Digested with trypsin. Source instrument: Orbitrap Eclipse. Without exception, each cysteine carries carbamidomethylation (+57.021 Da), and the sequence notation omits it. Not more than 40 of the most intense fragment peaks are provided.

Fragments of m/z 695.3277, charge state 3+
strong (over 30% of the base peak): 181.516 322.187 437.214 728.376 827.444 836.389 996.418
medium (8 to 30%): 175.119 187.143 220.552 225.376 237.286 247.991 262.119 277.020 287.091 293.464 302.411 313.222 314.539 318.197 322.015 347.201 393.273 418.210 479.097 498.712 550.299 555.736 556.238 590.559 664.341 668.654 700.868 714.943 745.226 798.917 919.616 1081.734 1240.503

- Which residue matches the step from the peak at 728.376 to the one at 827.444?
  The observed gap, 99.068, agrees with the residue mass of valine (V), 99.068.

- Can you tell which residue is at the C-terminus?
  Arginine, symbol R.

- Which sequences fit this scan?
  ALGVQCVVFNCGDNLDFR
Reliability: 99%
Next best: none close

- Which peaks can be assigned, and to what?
  m/z 175.119: y(1)
m/z 262.119: int. FN
m/z 322.187: y(2)
m/z 437.214: y(3)
m/z 498.712: y(8)^2
m/z 550.299: y(4)
m/z 555.736: y(9)^2
m/z 556.238: y(9)^2 iso1
m/z 664.341: y(5)
m/z 728.376: b(7)
m/z 827.444: b(8)
m/z 836.389: y(7)
m/z 996.418: y(8)
m/z 1240.503: y(10)-17